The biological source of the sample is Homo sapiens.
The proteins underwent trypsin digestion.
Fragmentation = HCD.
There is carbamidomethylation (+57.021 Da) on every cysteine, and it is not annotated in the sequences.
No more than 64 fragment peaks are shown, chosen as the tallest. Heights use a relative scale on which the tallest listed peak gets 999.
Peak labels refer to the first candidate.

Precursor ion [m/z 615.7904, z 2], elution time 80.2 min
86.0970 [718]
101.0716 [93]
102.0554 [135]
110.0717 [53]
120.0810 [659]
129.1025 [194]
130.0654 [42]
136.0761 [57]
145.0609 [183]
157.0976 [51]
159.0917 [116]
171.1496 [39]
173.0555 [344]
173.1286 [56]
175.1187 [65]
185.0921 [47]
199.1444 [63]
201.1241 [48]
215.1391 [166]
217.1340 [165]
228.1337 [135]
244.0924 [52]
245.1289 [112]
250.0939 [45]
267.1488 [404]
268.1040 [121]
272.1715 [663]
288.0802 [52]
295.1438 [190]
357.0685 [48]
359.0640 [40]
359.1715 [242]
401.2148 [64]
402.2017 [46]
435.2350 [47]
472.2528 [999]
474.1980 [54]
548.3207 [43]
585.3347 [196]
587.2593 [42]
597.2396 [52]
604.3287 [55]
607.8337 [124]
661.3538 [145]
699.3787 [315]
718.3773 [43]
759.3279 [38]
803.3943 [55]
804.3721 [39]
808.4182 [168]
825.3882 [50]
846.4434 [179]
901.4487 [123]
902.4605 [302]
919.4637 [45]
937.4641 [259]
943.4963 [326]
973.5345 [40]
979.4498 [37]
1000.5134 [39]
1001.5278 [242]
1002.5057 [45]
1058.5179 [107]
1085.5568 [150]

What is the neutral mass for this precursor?
It comes to 1229.566 Da, via (m/z − 1.00728) × 2.

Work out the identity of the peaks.
175.12  y1 +R
272.17  y2 +P
401.21  y3 +E
472.25  y4 +A
585.33  y5 +I
699.38  y6 +N
846.44  y7 +F
943.50  y8 +P
1058.52  y9 +D
173.06  b1 +(+43.01)-E
288.08  b2 +D
759.33  b6
145.06  a1
217.13  int(PF-CO)
228.13  int(NI)
245.13  int(PF)
359.17  int(PFN)
474.20  int(DPFN)
86.10  imm. L/I
102.06  imm. E
120.08  imm. F

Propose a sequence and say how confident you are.
(+43.01)-EDPFNIAEPR, probability 0.99

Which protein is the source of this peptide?
Zinc finger protein 281 (ZNF281, Q9Y2X9), residues 623 to 632.

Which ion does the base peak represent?
m/z 472.2528 is y4: the last 4 residues (AEPR), charge 1+.